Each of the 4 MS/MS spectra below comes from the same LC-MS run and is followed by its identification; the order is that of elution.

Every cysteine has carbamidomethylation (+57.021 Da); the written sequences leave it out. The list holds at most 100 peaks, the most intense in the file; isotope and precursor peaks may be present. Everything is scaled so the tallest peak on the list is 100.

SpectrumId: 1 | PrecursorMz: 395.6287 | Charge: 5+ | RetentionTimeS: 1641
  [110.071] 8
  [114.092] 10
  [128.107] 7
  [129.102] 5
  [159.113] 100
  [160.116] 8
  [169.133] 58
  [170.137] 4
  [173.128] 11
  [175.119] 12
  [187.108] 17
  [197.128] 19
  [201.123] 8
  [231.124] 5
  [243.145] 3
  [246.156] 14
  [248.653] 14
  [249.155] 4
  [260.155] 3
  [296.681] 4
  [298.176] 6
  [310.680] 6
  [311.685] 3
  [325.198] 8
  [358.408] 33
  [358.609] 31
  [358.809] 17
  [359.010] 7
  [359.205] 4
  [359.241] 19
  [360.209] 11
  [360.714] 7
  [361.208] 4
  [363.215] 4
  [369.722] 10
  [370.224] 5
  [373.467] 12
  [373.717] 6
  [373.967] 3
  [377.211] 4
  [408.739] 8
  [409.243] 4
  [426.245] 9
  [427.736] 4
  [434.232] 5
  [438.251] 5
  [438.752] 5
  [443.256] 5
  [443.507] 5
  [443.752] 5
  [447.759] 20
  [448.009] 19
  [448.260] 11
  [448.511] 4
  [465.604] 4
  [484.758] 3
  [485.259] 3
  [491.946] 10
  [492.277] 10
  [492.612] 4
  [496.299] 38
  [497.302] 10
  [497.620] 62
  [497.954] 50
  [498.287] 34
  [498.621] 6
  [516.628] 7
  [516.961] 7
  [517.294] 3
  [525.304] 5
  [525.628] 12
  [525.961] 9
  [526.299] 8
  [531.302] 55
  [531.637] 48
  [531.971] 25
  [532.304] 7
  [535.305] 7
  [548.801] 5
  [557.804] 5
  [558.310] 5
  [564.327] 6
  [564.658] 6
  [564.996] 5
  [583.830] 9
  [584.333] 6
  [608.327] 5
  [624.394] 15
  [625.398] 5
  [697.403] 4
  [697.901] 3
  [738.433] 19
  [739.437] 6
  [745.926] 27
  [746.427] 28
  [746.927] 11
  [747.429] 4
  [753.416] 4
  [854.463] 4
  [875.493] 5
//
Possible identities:
#1 SVPVTPARPPPHNKHLAR	99%
Protein match: Cell division cycle-associated protein 3 (CDCA3, Q99618); Organism: Homo sapiens
Peak labels:
* 159.113 = a2
* 497.620 = y13+++
* 169.133 = VP-CO internal
* 531.302 = y14+++
* 497.954 = y13+++ M+1
* 531.637 = y14+++ M+1
* 496.299 = y4
* 498.287 = y13+++ M+2
* 358.408 = y16^5
* 358.609 = y16^5 M+1
* 746.427 = y13++ M+1
* 745.926 = y13++
* 531.971 = y14+++ M+2
* 197.128 = VP internal
* 359.241 = y3
* 738.433 = y6
* 187.108 = b2
* 358.809 = y16^5 M+2
* 624.394 = y5
* 248.653 = y4++
* 246.156 = y2
* 175.119 = y1
* 173.128 = VT-CO internal
* 746.927 = y13++ M+2
* 369.722 = y6++
* 497.302 = y4 M+1
* 426.245 = TPAR internal
* 583.830 = y10++
* 110.071 = imm. H
* 201.123 = VT internal
* 160.116 = a2 M+1
* 325.198 = PAR internal
* 359.010 = y16^5 M+3
* 532.304 = y14+++ M+3
* 535.305 = y9++
* 584.333 = y10++ M+1
* 564.327 = y15+++
* 564.658 = y15+++ M+1
* 498.621 = y13+++ M+3
* 298.176 = PVT internal
* 739.437 = y6 M+1
* 438.251 = y7++
* 370.224 = y6++ M+1
* 564.996 = y15+++ M+2
* 625.398 = y5 M+1
* 875.493 = y7
* 438.752 = y7++ M+1
* 170.137 = VP-CO internal M+1
* 361.208 = y6-NH3++
* 697.403 = y12++
* 747.429 = y13++ M+3
* 249.155 = y4++ M+1
* 243.145 = NK internal
* 697.901 = y12++ M+1

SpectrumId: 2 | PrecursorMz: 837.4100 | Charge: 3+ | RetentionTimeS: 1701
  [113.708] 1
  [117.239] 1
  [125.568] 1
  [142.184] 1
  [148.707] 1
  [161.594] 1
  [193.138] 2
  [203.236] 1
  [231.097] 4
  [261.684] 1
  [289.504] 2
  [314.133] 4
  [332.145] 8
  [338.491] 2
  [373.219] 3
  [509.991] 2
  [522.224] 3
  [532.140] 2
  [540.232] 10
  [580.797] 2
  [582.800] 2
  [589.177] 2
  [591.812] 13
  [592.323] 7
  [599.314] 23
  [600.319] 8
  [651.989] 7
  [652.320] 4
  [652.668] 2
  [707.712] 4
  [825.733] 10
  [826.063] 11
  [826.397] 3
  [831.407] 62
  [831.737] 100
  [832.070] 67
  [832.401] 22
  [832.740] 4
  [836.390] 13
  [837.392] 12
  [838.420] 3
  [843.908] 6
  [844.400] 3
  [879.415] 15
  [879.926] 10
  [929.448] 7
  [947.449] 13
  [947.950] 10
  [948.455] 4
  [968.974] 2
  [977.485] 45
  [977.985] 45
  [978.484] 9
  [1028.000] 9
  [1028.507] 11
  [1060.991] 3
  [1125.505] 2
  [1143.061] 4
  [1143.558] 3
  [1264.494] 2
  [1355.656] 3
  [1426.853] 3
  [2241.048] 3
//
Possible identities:
#1 QPTETPVASQSSDKPSRDPETPR	90%
Protein match: Cell division cycle-associated protein 3 (CDCA3, Q99618); Organism: Homo sapiens
Peak labels:
* 831.737 = prec-H2O+++ M+1
* 832.070 = prec-H2O+++ M+2
* 831.407 = prec-H2O+++
* 977.485 = y18++
* 977.985 = y18++ M+1
* 599.314 = y5
* 832.401 = prec-H2O+++ M+3
* 879.415 = y16++
* 947.449 = b18-H2O++
* 591.812 = y10++
* 1028.507 = y19++ M+1
* 947.950 = b18-H2O++ M+1
* 540.232 = b5-NH3
* 978.484 = y18++ M+2
* 1028.000 = y19++
* 600.319 = y5 M+1
* 332.145 = TET internal
* 843.908 = y15++
* 231.097 = TE internal
* 1143.061 = y21++
* 948.455 = b18-H2O++ M+2
* 314.133 = TET-H2O internal
* 373.219 = y3
* 1143.558 = y21++ M+1
* 1060.991 = b20-NH3++
* 968.974 = y18-NH3++
* 582.800 = y10-H2O++

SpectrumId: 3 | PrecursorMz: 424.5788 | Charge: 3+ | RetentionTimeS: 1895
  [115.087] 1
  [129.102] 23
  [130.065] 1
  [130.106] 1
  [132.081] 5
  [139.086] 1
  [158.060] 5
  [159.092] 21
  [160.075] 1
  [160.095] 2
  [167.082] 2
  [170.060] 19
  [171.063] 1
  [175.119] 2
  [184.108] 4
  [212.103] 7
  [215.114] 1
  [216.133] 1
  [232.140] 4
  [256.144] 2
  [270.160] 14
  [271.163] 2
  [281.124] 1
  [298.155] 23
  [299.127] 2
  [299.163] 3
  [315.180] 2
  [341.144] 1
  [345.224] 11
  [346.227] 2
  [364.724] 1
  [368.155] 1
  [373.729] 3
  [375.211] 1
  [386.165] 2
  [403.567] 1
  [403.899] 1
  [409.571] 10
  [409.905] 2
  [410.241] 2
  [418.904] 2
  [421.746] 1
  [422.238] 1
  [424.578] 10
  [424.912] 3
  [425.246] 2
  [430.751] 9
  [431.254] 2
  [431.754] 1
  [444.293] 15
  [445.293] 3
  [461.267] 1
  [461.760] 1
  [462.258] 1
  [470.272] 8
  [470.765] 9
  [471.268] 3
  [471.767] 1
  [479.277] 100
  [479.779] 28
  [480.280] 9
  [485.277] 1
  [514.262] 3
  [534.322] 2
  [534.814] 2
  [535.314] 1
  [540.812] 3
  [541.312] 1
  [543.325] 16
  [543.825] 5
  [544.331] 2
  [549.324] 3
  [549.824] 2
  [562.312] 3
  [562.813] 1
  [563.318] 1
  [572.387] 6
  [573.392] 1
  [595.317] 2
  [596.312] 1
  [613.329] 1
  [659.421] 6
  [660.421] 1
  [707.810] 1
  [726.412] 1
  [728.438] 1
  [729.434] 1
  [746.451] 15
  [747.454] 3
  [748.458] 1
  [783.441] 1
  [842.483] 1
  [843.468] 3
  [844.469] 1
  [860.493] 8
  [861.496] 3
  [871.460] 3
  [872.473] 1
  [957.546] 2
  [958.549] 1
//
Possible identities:
#1 WKPNSSKVLGR	99%
Protein match: Cell division cycle-associated protein 3 (CDCA3, Q99618); Organism: Homo sapiens
Peak labels:
* 479.277 = y9++
* 479.779 = y9++ M+1
* 298.155 = b2-NH3
* 159.092 = imm. W
* 543.325 = y10++
* 444.293 = y4
* 746.451 = y7
* 345.224 = y3
* 424.578 = prec+++
* 430.751 = y8++
* 480.280 = y9++ M+2
* 470.765 = y9-NH3++
* 860.493 = y8
* 470.272 = y9-H2O++
* 212.103 = PN internal
* 572.387 = y5
* 659.421 = y6
* 543.825 = y10++ M+1
* 232.140 = y2
* 184.108 = PN-CO internal
* 747.454 = y7 M+1
* 861.496 = y8 M+1
* 424.912 = prec+++ M+1
* 471.268 = y9-NH3++ M+1
* 843.468 = y8-NH3
* 514.262 = PNSSK internal
* 373.729 = y7++
* 445.293 = y4 M+1
* 534.814 = y10-NH3++
* 418.904 = prec-NH3+++
* 175.119 = y1
* 315.180 = b2
* 431.254 = y8++ M+1
* 957.546 = y9
* 544.331 = y10++ M+2
* 534.322 = y10-H2O++
* 425.246 = prec+++ M+2
* 160.095 = imm. W M+1
* 386.165 = PNSS internal
* 346.227 = y3 M+1
* 613.329 = PNSSKV internal
* 422.238 = y8-NH3++
* 573.392 = y5 M+1
* 728.438 = y7-H2O
* 471.767 = y9-NH3++ M+2
* 421.746 = y8-H2O++
* 660.421 = y6 M+1
* 215.114 = y2-NH3
* 364.724 = y7-H2O++
* 748.458 = y7 M+2
* 844.469 = y8-NH3 M+1
* 958.549 = y9 M+1
* 535.314 = y10-NH3++ M+1
* 431.754 = y8++ M+2
* 216.133 = SK internal
* 842.483 = y8-H2O

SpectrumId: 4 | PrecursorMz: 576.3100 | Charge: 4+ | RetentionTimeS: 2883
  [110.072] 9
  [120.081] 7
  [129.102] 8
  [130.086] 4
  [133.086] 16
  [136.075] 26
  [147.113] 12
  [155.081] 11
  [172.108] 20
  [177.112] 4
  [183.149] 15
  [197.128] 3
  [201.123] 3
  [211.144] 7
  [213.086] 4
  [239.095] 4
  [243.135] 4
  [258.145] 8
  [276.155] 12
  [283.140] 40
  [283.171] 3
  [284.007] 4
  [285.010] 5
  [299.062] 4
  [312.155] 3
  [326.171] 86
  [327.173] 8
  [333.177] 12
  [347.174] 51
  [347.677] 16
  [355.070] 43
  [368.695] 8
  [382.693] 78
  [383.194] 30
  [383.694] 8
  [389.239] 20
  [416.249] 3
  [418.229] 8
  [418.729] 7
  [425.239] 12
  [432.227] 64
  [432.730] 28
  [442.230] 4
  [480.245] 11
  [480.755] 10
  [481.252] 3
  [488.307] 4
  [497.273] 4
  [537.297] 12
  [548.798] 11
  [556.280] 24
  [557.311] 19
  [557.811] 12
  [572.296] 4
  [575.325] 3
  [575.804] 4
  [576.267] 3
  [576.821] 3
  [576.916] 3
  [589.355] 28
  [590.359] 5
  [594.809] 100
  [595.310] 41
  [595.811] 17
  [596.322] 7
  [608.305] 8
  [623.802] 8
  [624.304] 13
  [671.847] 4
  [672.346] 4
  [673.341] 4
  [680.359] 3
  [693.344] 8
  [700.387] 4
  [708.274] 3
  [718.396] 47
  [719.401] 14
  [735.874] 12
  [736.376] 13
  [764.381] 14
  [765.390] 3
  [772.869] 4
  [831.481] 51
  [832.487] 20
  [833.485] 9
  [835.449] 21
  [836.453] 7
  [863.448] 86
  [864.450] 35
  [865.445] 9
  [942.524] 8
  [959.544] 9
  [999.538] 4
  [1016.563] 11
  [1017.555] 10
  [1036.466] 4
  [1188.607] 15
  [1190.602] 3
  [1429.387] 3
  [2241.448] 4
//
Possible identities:
#1 RAVGGDHAVPLDPGQLETVLEK as its M+1 isotope	90%
Protein match: Sorting nexin-11 (SNX11, Q9Y5W9); Organism: Homo sapiens
Peak labels:
* 594.809 = b12++
* 326.171 = PLD internal
* 863.448 = b9
* 382.693 = b8++
* 432.227 = b9++
* 831.481 = y7
* 347.174 = b7++
* 718.396 = y6
* 595.310 = b12++ M+1
* 283.140 = PGQ internal
* 864.450 = b9 M+1
* 383.194 = LDPG internal
* 432.730 = b9++ M+1
* 589.355 = y5
* 556.280 = b6
* 835.449 = a9
* 389.239 = y3
* 832.487 = y7 M+1
* 557.311 = y10++
* 595.811 = b12++ M+2
* 347.677 = b7++ M+1
* 183.149 = PL-CO internal
* 1188.607 = b12
* 764.381 = b8
* 719.401 = y6 M+1
* 736.376 = b15++ M+1
* 557.811 = y10++ M+1
* 147.113 = y1
* 276.155 = y2
* 735.874 = b15++
* 425.239 = VPLD internal
* 537.297 = b11++
* 548.798 = y10-NH3++
* 1016.563 = y9
* 480.245 = PLDPG internal
* 155.081 = PG internal
* 480.755 = b10++
* 110.072 = imm. H
* 833.485 = y7 M+2
* 865.445 = b9 M+2
* 959.544 = y8
* 129.102 = y1-H2O
* 942.524 = y8-NH3
* 327.173 = PLD internal M+1
* 693.344 = b7
* 258.145 = y2-H2O
* 608.305 = PLDPGQ internal
* 836.453 = a9 M+1
* 211.144 = PL internal
* 590.359 = y5 M+1
* 999.538 = y9-NH3
* 130.086 = y1-NH3
* 700.387 = y6-H2O
* 488.307 = y4
* 213.086 = DP internal
* 671.847 = b14++
* 672.346 = b14++ M+1
* 243.135 = LE internal
* 201.123 = TV internal
* 481.252 = PLDPG internal M+1
* 765.390 = b8 M+1
* 416.249 = y7++
* 197.128 = VP internal

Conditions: Material from Homo sapiens was analysed. Protein digestion was performed with trypsin. Method used for fragmentation: HCD.